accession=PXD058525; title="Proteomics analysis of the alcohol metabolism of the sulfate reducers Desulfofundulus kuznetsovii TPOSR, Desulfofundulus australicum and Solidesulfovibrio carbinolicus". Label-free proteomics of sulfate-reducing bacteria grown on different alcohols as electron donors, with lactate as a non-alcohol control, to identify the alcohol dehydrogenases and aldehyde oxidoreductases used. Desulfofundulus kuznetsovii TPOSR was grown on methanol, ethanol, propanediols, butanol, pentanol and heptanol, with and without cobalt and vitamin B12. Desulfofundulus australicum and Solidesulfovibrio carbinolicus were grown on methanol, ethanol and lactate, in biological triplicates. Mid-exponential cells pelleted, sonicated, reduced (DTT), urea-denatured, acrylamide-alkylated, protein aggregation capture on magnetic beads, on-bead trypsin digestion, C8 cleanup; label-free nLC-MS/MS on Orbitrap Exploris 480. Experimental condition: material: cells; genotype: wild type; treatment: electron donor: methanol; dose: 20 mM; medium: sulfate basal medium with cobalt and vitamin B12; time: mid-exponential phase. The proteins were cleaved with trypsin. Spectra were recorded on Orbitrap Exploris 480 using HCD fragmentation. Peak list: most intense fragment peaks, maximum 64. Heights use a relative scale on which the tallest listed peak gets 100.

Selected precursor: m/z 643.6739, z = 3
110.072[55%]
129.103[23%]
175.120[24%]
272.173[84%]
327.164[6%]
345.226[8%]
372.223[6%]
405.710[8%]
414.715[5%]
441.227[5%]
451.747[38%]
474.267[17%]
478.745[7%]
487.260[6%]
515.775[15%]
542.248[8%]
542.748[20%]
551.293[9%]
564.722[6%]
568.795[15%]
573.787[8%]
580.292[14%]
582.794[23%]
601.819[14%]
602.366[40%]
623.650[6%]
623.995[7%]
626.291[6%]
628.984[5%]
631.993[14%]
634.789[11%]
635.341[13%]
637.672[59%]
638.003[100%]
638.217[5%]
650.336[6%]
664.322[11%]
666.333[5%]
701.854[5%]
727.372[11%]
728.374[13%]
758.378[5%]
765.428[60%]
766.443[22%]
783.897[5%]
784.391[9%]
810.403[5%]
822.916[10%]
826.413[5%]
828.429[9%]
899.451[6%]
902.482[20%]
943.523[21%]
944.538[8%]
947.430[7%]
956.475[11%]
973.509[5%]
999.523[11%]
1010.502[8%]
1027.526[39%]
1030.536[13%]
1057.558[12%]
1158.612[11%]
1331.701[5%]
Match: QRELAETAGAHYKEVAR
How sure: 0.99
Modifications: none | Share of listed intensity explained: 66% | Cleavages seen: 13 of 16 | Source protein: Protein translocase subunit SecA (secA, A0A4P6HRF0) | Observed mass: 1928.000 Da | Order not shown by the fragments: Q1-R2, E3-L4, V15-A16
Annotated peaks: 110.07 = imm. H, 175.12 = y1, 345.23 = y3, 405.71 = b7-H2O²⁺, 414.72 = b7²⁺, 441.23 = b8-H2O²⁺, 451.75 = y7²⁺, 474.27 = y4, 478.75 = b9²⁺, 487.26 = y8²⁺, 515.78 = y9²⁺, 551.29 = y10²⁺, 573.79 = b11-H2O²⁺, 582.79 = b11²⁺, 601.82 = y11²⁺, 602.37 = y5, 637.67 = precursor-H2O³⁺, 638.00 = precursor-NH3³⁺, 664.32 = b12²⁺, 666.33 = y12²⁺, 701.85 = y13²⁺, 727.37 = b6, 728.37 = b13²⁺, 765.43 = y6, 783.90 = b14-H2O²⁺, 784.39 = b14-NH3²⁺, 810.40 = b7-H2O, 822.92 = y15²⁺, 828.43 = b7, 899.45 = b8, 902.48 = y7, 956.48 = b9, 973.51 = y8, 999.52 = a10, 1010.50 = b10-NH3, 1027.53 = b10, 1030.54 = y9